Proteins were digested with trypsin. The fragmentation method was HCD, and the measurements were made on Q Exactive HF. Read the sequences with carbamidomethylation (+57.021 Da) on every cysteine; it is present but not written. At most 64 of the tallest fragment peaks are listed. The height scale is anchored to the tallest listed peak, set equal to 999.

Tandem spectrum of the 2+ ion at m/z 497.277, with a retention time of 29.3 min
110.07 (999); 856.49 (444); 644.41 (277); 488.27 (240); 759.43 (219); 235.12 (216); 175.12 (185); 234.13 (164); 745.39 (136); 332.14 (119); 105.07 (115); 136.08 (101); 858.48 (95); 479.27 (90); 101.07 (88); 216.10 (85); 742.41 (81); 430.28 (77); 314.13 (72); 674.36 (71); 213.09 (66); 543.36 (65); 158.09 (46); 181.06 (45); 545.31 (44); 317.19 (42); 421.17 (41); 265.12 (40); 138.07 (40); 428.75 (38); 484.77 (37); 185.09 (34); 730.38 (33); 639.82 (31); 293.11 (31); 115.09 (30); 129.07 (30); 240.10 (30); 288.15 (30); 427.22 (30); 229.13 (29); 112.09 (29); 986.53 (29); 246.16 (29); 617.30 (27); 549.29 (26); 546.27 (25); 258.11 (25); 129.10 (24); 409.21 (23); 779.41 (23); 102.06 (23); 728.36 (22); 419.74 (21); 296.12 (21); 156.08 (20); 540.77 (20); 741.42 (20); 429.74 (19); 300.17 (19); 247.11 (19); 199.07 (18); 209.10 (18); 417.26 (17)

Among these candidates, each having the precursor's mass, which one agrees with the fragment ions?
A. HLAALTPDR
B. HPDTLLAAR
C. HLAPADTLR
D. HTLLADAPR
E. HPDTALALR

Candidate B. Ion types: b and y; matched: 3 for A, 10 for B, 3 for C, 3 for D and 7 for E.

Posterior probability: 0.99
Ion assignments: 110.07 (H immonium), 856.49 (y8), 644.41 (y6), 488.27 (p-H2O++), 759.43 (y7), 235.12 (b2), 175.12 (y1), 332.14 (b3-H2O), 742.41 (y7-NH3), 430.28 (y4), 314.13 (PDT internal), 213.09 (PD internal), 543.36 (y5), 158.09 (y1-NH3), 317.19 (y3), 428.75 (y8++), 185.09 (PD-CO internal), 730.38 (b7-H2O), 427.22 (PDTL internal), 229.13 (y2-NH3), 112.09 (R-NH3 immonium), 246.16 (y2), 546.27 (b5-H2O), 419.74 (y8-H2O++), 296.12 (PDT-H2O internal), 741.42 (y7-H2O), 300.17 (y3-NH3)